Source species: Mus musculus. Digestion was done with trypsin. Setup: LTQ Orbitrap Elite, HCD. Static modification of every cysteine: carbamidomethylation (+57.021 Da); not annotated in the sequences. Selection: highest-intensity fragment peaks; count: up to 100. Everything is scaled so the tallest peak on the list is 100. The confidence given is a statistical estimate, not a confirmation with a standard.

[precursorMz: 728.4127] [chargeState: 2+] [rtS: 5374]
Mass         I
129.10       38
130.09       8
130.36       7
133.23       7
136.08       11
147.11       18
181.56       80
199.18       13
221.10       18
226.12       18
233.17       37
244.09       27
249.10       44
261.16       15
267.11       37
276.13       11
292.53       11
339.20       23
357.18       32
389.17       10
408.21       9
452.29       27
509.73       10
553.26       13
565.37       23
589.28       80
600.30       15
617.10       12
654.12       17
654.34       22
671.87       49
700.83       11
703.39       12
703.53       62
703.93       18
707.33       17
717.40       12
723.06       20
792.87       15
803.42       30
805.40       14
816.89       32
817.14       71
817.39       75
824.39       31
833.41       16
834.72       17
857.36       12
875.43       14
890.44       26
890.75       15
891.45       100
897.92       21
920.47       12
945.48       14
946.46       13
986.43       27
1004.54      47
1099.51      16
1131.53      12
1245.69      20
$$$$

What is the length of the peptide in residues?
Residue count: 13.

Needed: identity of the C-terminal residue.
Arginine (R).

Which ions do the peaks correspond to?
717.40 y6
891.45 y8 +SS
1004.54 y9 +L
1245.69 y11 +QL
671.87 y12^2 +P
339.20 b3 +LPQ
452.29 b4 +L
565.37 b5 +L

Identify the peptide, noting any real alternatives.
* LPQLLSSESVNLR	0.99

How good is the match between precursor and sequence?
The computed m/z is 728.4119; the error is therefore +1.1 ppm.

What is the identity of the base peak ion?
The peak at m/z 891.45 is y8: the last 8 residues (SSESVNLR), charge 1+.

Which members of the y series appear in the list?
y6, y8, y9, y11 and y12.

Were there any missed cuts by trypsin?
None.